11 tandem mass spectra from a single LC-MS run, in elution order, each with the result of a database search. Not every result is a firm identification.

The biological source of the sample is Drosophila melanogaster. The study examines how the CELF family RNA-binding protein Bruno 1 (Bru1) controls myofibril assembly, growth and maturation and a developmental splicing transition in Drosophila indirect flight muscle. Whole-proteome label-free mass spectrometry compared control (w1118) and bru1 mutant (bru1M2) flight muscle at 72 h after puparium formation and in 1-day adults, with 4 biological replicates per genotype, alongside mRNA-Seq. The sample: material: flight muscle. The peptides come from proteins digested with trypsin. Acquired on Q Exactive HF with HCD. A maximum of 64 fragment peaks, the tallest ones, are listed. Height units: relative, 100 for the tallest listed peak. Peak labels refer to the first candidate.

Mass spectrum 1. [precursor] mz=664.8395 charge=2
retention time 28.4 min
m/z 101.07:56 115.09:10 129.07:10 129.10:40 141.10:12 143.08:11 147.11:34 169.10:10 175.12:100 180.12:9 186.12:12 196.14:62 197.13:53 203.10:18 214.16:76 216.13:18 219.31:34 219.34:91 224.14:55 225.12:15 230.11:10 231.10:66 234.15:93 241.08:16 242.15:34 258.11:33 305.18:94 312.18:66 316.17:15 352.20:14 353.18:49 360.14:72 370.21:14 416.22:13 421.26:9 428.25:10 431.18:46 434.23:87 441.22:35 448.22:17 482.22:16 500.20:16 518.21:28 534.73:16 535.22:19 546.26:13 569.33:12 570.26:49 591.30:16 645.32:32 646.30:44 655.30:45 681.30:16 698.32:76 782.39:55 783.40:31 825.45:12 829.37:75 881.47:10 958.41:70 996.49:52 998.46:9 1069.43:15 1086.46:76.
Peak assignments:
* 175.12 = y1 +R
* 546.26 = y5
* 645.32 = y6 +V
* 782.39 = y7 +H
* 881.47 = y8 +V
* 996.49 = y9 +D
* 591.30 = y10++ +K[Carbamidomethyl]
* 448.22 = b3 +FK[Carbamidomethyl]D
* 783.40 = b6 +VHV
* 316.17 = b2-NH3
Plausible peptides:
1. FK[Carbamidomethyl]DVHVNGAER [40%]

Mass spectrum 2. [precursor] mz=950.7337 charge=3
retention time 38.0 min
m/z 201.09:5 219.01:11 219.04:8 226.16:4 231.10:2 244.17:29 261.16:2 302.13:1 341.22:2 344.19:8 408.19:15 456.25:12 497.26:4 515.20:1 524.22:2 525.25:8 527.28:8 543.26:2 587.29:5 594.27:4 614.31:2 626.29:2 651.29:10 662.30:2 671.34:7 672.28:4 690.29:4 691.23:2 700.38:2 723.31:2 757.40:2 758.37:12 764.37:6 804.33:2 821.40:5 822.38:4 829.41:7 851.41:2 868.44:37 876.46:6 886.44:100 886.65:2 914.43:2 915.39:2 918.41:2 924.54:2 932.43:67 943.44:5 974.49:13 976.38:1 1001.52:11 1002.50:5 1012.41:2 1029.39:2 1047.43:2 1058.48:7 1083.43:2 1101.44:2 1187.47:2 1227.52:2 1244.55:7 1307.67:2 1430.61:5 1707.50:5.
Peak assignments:
* 244.17 = y2 +PK
* 456.25 = y4 +PD
* 527.28 = y5 +A
* 614.31 = y6 +S
* 671.34 = y7 +G
* 758.37 = y8 +S
* 829.41 = y9 +A
* 943.44 = y10 +N
* 1058.48 = y11 +D
* 594.27 = y12++ +E
* 1244.55 = y13 +G
* 1430.61 = y15 +GE
* 201.09 = b2 +AE
* 302.13 = b3 +T
* 976.38 = b9
* 1047.43 = b10 +A
* 226.16 = y2-H2O
* 1227.52 = y13-NH3
* 1029.39 = b10-H2O
* 1101.44 = b11-NH3
Plausible peptides:
1. AETSTEENNAAATEGEGEDNASGSAPDPK isolated at M+1 [99%]
Theoretical neutral mass: 2848.1755 Da
Order not shown by the fragments: A1-E2, S4-N9, A11-E14, G15-E16, P26-D27, P28-K29

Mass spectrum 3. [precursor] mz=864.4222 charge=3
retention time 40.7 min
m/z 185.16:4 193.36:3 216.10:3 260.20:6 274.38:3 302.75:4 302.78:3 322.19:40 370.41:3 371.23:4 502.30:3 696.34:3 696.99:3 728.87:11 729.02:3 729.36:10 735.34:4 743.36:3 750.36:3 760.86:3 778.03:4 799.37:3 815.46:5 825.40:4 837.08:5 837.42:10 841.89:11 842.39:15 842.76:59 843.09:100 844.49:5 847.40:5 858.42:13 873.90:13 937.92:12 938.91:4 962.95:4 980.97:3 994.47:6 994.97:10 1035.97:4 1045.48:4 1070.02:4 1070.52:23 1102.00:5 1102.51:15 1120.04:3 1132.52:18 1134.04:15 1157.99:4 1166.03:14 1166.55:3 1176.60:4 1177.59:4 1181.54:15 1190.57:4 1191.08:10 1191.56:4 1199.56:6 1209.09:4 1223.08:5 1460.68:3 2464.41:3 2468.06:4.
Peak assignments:
* 260.20 = y2 +LK
* 502.30 = y4 +NQ
* 844.49 = y7 +QLT
* 696.34 = y11++
* 760.86 = y12++ +E
* 1070.52 = b9
* 1199.56 = b10 +E
* 873.90 = b14++
* 937.92 = b15++ +Q
* 994.47 = b16++ +L
* 1102.00 = b18++ +TN
* 1166.03 = b19++ +Q
* 371.23 = y3-NH3
* 728.87 = y12-CH4SO++
* 1181.54 = b10-H2O
* 1035.97 = b17-H2O++
* 185.16 = a2
* 842.76 = precursor-CH4SO+++
* 858.42 = precursor-NH3+++
* 843.09 = precursor-CH4SO+++ isotope
* 994.97 = b16++ isotope
Plausible peptides:
1. VLENRSQQDEERM[Oxidation]DQLTNQLK isolated at M+1 [90%]
Theoretical neutral mass: 2589.2453 Da
Order not shown by the fragments: V1-D9, E11-D14, L20-K21

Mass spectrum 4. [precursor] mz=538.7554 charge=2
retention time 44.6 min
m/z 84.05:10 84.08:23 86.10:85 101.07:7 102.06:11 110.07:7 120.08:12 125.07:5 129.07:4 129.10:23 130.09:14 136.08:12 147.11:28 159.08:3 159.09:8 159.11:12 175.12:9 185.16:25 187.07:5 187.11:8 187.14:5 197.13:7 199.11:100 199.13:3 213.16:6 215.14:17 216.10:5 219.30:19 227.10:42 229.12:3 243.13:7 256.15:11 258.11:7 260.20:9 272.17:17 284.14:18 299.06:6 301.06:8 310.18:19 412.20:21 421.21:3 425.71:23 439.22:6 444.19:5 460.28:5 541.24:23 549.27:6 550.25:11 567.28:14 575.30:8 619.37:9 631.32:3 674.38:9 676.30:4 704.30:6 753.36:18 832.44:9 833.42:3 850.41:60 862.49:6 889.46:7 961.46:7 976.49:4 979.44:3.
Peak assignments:
* 147.11 = y1 +K
* 310.18 = y2 +Y
* 439.22 = y3 +E
* 567.28 = y4 +Q
* 284.14 = y4++
* 753.36 = y5 +W
* 850.41 = y6 +P
* 425.71 = y6++
* 227.10 = b2 +PE
* 129.10 = y1-H2O
* 130.09 = y1-NH3
* 549.27 = y4-H2O
* 550.25 = y4-NH3
* 199.11 = a2
* 258.11 = int QE
* 412.20 = int PWQ
* 444.19 = int WQE
* 541.24 = int EPWQ
* 704.30 = int PWQEY
* 84.05 = E-H2O immonium
* 84.08 = K-NH3 immonium
* 101.07 = Q immonium
* 102.06 = E immonium
* 136.08 = Y immonium
* 159.09 = W immonium
Plausible peptides:
1. PEPWQEYK [99%]
Theoretical neutral mass: 1075.4975 Da
Cleavage: one end was not made by the enzyme
Order not shown by the fragments: P1-E2

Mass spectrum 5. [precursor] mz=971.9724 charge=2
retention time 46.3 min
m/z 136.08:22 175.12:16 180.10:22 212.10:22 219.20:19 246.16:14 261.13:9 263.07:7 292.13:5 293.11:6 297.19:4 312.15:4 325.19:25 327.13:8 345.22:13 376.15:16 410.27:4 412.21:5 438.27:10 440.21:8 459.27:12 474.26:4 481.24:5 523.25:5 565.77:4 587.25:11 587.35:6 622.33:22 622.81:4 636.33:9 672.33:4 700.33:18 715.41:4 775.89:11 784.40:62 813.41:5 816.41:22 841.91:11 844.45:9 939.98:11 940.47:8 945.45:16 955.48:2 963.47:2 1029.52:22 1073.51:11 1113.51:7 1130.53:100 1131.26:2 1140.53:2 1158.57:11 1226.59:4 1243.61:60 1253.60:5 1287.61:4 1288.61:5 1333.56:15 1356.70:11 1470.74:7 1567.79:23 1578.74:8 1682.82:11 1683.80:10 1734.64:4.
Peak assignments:
* 175.12 = y1 +R
* 246.16 = y2 +A
* 345.22 = y3 +V
* 459.27 = y4 +N
* 622.33 = y5 +Y
* 816.41 = y6 +H[Carbamidomethyl]
* 945.45 = y7 +E
* 1073.51 = y8 +Q
* 1130.53 = y9 +G
* 565.77 = y9++
* 1243.61 = y10 +I
* 1356.70 = y11 +I
* 1470.74 = y12 +N
* 1567.79 = y13 +P
* 784.40 = y13++
* 1682.82 = y14 +D
* 841.91 = y14++
* 261.13 = b2 +IM[Oxidation]
* 376.15 = b3 +D
* 587.25 = b5 +PN
* 700.33 = b6 +I
* 813.41 = b7 +I
* 1113.51 = y9-NH3
* 1226.59 = y10-NH3
* 775.89 = y13-NH3++
* 312.15 = b3-CH4SO
* 523.25 = b5-CH4SO
* 636.33 = b6-CH4SO
* 672.33 = a6
* 212.10 = int PN
* 263.07 = int M[Oxidation]D
* 325.19 = int PNI
* 327.13 = int DPN
* 438.27 = int PNII
* 440.21 = int DPNI
* 136.08 = Y immonium
Plausible peptides:
1. IM[Oxidation]DPNIIGQEH[Carbamidomethyl]YNVAR [90%]
Theoretical neutral mass: 1941.9367 Da
Order not shown by the fragments: I1-M2

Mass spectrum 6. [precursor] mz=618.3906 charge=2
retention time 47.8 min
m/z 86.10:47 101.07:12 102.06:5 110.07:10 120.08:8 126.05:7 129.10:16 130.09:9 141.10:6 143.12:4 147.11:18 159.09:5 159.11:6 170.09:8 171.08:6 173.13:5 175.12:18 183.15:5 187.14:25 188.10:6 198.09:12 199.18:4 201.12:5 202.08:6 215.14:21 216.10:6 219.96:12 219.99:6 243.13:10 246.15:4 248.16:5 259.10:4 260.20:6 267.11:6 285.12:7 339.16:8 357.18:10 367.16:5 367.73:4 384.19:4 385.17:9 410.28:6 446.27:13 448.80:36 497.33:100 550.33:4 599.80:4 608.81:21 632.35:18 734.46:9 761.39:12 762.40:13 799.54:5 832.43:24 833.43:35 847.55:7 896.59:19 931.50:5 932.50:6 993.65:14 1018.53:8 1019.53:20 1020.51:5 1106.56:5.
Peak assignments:
* 147.11 = y1 +K
* 260.20 = y2 +I
* 799.54 = y7
* 896.59 = y8 +P
* 448.80 = y8++
* 993.65 = y9 +P
* 497.33 = y9++
* 243.13 = b2 +LE
* 129.10 = y1-H2O
* 130.09 = y1-NH3
* 215.14 = a2
* 550.33 = int PPAVK[Carbamidomethyl]
* 86.10 = L/I immonium
* 102.06 = E immonium
Plausible peptides:
1. LEPPAVK[Carbamidomethyl]ALIK [70%]

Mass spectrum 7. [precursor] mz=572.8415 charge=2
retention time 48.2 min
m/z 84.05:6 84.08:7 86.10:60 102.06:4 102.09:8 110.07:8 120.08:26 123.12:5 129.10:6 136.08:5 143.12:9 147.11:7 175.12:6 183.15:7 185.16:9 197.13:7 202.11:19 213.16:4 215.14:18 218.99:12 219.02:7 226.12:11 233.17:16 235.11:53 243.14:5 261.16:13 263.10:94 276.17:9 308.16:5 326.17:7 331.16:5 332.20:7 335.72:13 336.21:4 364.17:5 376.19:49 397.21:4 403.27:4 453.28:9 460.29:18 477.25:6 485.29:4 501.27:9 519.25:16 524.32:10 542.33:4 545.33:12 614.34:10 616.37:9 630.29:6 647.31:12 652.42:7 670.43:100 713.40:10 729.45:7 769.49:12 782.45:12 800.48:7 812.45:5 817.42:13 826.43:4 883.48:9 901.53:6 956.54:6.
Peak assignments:
* 147.11 = y1 +K
* 403.27 = y3 +K[Carbamidomethyl]A
* 460.29 = y4 +G
* 670.43 = y6 +PI
* 335.72 = y6++
* 769.49 = y7 +V
* 263.10 = b2 +DF
* 376.19 = b3 +L
* 129.10 = y1-H2O
* 235.11 = a2
* 185.16 = int LV-CO
* 197.13 = int VP
* 213.16 = int LV
* 233.17 = int FL-CO
* 261.16 = int FL
* 453.28 = int PIGK[Carbamidomethyl]
* 524.32 = int PIGK[Carbamidomethyl]A
* 84.08 = K-NH3 immonium
* 86.10 = L/I immonium
* 120.08 = F immonium
Plausible peptides:
1. DFLVPIGK[Carbamidomethyl]AK [70%]

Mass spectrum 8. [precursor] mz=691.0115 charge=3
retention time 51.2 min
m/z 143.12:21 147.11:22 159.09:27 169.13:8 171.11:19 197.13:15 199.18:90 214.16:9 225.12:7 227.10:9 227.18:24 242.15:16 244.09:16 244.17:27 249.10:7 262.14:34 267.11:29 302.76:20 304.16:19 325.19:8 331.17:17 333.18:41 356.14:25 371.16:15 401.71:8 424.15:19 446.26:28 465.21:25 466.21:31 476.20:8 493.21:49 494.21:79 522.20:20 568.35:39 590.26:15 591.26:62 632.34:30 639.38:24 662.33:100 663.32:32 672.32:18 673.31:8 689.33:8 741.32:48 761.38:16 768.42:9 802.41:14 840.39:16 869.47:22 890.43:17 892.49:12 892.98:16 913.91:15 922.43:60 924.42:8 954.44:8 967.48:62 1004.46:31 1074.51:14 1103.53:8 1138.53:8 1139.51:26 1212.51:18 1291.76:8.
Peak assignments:
* 147.11 = y1 +K
* 262.14 = y2 +D
* 333.18 = y3 +A
* 446.26 = y4 +L
* 632.34 = y5 +W
* 761.38 = y6 +E
* 890.43 = y7 +E
* 1004.46 = y8 +N
* 1103.53 = y9 +V
* 922.43 = y15++
* 227.18 = b2 +IL
* 967.48 = b8
* 913.91 = y15-NH3++
* 199.18 = a2
* 741.32 = int PRENED
* 159.09 = W immonium
Plausible peptides:
1. ILPRENEDVNEEWLADK isolated at M+1 [99%]
Theoretical neutral mass: 2069.0065 Da
Order not shown by the fragments: P3-D8

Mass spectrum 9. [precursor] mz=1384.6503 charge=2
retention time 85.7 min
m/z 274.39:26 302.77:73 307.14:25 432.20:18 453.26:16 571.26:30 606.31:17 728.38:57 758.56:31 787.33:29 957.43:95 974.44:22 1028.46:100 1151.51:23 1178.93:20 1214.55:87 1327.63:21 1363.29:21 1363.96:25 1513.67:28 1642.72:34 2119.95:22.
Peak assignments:
* 307.14 = y2 +C[Carbamidomethyl]K
* 571.26 = y4 +TY
* 787.33 = y6 +TD
* 957.43 = y8 +GL
* 1028.46 = y9 +A
* 1214.55 = y10 +W
* 1327.63 = y11 +L
* 1513.67 = y13 +DA
* 1642.72 = y14 +E
* 2119.95 = y18
Plausible peptides:
1. FGTTLGASYNLEDALWAGLTDTYC[Carbamidomethyl]K isolated at M+1 [90%]
Theoretical neutral mass: 2766.2847 Da
Order not shown by the fragments: F1-A7, S8-L11, D13-A14, G18-L19, T20-D21, T22-Y23, C24-K25

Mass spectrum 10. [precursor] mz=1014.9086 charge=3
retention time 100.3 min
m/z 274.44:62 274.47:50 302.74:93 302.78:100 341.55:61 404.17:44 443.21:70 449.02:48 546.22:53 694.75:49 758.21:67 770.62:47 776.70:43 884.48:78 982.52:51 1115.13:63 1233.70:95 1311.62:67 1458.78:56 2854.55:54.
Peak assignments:
* 1233.70 = y11
* 1115.13 = y21++
* 443.21 = b4
* 884.48 = b8
Plausible peptides:
1. DVVELEKAIELSAQLAVKEYNVAIGVLK isolated at M+1 [55%]
2. DVVELEKAIELSAQLAVKEYN[Deamidated]VAIGVLK [5%]
The extra dalton could be deamidation or an isotope peak.

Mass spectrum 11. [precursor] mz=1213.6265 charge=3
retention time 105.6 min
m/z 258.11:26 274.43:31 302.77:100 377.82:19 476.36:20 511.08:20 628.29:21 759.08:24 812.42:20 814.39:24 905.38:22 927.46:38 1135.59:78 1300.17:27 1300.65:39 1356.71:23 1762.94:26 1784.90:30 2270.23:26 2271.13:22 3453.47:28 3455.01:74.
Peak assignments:
* 2270.23 = y20
* 1135.59 = y20++
* 1300.17 = y23++ +AQ[Deamidated]E
* 1356.71 = y24++ +I
* 258.11 = b3 +DAA
* 628.29 = b7
* 814.39 = b8 +W
* 927.46 = b9 +L
Plausible peptides:
1. DAAVAEAWLIAQ[Deamidated]EPYLLSSELGHTIDEVENLIK [30%]
2. DAAVAEAWLIAQEPYLLSSELGHTIDEVENLIK isolated at M+1 [25%]
3. DAAVAEAWLIAQEPYLLSSELGHTIDEVEN[Deamidated]LIK [5%]
The extra dalton could be deamidation or an isotope peak.